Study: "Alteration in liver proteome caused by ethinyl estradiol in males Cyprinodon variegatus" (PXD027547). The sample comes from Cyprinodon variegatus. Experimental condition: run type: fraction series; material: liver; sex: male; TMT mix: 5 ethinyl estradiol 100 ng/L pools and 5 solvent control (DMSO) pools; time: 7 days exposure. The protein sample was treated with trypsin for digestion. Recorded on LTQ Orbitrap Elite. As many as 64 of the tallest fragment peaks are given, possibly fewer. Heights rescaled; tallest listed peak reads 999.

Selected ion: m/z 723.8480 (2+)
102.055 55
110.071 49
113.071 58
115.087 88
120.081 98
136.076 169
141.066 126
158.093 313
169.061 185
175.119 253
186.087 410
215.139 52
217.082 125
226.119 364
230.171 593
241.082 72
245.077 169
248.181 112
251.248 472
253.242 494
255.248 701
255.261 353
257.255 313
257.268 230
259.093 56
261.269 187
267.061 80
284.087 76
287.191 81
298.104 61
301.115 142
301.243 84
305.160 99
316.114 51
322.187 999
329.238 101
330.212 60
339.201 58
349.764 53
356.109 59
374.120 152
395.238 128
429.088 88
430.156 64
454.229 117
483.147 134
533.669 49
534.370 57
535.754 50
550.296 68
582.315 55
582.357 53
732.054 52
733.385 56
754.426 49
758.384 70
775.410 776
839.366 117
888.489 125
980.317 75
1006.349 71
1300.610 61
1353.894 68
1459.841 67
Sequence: NADEEIPQIDFR, firm, 99%
Modifications: none
Error: +1.9 ppm
Share of listed intensity explained: 40%
Cleavages seen: 8 of 11
Residues the ladder does not order: N1-A2, P7-Q8, I9-D10
Assignments: 322.19 [y2], 775.41 [y6], 186.09 [b2], 158.09 [a2], 175.12 [y1], 169.06 [b2-NH3], 374.12 [int(DEE)], 301.12 [b3], 888.49 [y7], 454.23 [int(PQID)], 305.16 [y2-NH3], 120.08 [imm F], 284.09 [b3-NH3], 758.38 [y6-NH3], 550.30 [y4], 430.16 [b4], 298.10 [int(ADE-H2O)], 356.11 [int(DEE-H2O)], 339.20 [int(IPQ)], 102.06 [imm E], 316.11 [int(ADE)]